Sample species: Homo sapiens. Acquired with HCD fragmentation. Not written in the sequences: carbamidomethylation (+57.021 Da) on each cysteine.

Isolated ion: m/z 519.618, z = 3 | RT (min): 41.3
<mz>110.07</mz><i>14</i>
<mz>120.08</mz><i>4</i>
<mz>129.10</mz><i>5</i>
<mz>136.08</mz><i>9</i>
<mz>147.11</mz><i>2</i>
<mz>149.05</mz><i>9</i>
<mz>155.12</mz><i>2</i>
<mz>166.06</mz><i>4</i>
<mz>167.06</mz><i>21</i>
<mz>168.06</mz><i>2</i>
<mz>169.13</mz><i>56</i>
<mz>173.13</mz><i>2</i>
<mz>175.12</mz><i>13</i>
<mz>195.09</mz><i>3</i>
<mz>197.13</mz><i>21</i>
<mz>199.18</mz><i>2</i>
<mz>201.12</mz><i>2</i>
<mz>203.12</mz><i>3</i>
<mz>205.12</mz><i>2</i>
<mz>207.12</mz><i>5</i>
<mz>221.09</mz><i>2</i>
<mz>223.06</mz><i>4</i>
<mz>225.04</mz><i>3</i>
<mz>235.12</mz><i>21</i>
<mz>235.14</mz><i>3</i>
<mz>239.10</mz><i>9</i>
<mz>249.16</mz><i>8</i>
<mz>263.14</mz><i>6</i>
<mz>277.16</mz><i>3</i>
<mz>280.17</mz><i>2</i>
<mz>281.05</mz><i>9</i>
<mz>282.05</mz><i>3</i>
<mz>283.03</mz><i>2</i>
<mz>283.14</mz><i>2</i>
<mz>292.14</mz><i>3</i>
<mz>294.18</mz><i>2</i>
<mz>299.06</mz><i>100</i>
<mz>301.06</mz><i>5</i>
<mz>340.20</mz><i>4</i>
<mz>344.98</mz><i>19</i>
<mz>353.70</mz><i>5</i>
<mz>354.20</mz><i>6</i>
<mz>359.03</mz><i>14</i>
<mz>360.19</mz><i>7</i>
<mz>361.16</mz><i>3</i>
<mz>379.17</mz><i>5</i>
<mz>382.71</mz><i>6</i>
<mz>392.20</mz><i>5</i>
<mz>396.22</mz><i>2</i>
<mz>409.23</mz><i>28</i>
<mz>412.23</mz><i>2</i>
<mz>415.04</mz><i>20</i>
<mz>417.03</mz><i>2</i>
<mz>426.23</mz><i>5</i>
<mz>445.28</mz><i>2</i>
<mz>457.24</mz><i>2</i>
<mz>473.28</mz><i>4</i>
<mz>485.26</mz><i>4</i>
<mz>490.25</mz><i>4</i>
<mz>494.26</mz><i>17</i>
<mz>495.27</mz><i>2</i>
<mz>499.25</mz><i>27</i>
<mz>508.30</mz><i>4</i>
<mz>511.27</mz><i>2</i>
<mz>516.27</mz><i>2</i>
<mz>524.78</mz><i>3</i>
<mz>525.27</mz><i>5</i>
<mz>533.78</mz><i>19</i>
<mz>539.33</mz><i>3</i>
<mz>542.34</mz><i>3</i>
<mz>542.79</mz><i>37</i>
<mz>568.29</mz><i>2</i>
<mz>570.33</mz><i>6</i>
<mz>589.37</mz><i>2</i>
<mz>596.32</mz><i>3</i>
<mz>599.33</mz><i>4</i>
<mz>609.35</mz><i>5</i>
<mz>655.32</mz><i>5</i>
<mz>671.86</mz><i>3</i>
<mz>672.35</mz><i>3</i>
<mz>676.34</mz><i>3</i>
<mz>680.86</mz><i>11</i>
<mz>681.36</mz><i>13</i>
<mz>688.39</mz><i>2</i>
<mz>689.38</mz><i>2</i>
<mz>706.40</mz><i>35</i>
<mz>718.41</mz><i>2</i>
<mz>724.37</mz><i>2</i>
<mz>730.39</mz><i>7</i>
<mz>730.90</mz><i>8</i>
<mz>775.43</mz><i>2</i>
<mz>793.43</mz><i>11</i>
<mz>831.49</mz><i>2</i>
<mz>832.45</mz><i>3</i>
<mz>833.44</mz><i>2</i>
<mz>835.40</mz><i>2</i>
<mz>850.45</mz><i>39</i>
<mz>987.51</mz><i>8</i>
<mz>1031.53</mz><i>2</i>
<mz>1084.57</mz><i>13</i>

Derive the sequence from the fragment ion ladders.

With a charge of 3+, the precursor at m/z 519.618 amounts to 1555.832 Da as a neutral molecule.

y series read C-terminus first; origin at water plus a proton (19.018):
y1 175.12: +156.10 = R
y3 409.23: +234.11 = possibly A + Y, or F + S, or H + P (order not shown)
y4 508.30: +99.07 = V
y5 609.35: +101.05 = T
y6 706.40: +97.05 = P
y7 793.43: +87.03 = S
y8 850.45: +57.02 = G
y9 987.51: +137.06 = H
y10 1084.57: +97.06 = P
Subtracting the last y ion from MH+: 472.27 = a gap of unknown composition

Starting from a proton (1.007), the b series reads from the N-terminus:
b2 197.13: +196.12 = possibly P + V (order not shown)
b3 360.19: +163.06 = Y
b4 473.28: +113.09 = L/I
b5 570.33: +97.05 = P

Reading, N- to C-terminus: [196.12]YLPHGSPTV[234.11]R (unresolved stretches are given as masses). Leu and Ile weigh the same, so both are written L.

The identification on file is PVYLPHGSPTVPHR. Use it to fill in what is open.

196.12: PV, 196.121 by calculation
234.11: PH, 234.112 by calculation
Calculated mass 1555.826 Da; observed 1555.832 Da.

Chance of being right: 0.99
Matched peaks: 175.12 y1+, 409.23 y3+, 205.12 y3++, 508.30 y4+, 609.35 y5+, 706.40 y6+, 353.70 y6++, 793.43 y7+, 850.45 y8+, 987.51 y9+, 494.26 y9++, 1084.57 y10+, 542.79 y10++, 599.33 y11++, 680.86 y12++, 730.39 y13++, 197.13 b2+, 360.19 b3+, 473.28 b4+, 570.33 b5+, 354.20 b6++, 382.71 b7++, 426.23 b8++, 525.27 b10++, 392.20 y3-NH3+, 688.39 y6-H2O+, 832.45 y8-H2O+, 485.26 y9-H2O++, 533.78 y10-H2O++, 671.86 y12-H2O++, 672.35 y12-NH3++, 689.38 b6-H2O+, 833.44 b8-H2O+, 1031.53 b10-H2O+, 516.27 b10-H2O++, 169.13 a2+, 445.28 a4+, 542.34 a5+, 173.13 internal-TV-CO, 195.09 internal-HG, 201.12 internal-TV, 207.12 internal-PH-CO, 235.12 internal-PH, 235.14 internal-VY-CO, 249.16 internal-YL-CO, 263.14 internal-VY, 277.16 internal-YL, 292.14 internal-PHG, 379.17 internal-PHGS, 511.27 internal-YLPH, 110.07 imm(H), 136.08 imm(Y), 681.36 y12++ 13C, 730.90 y13++ 13C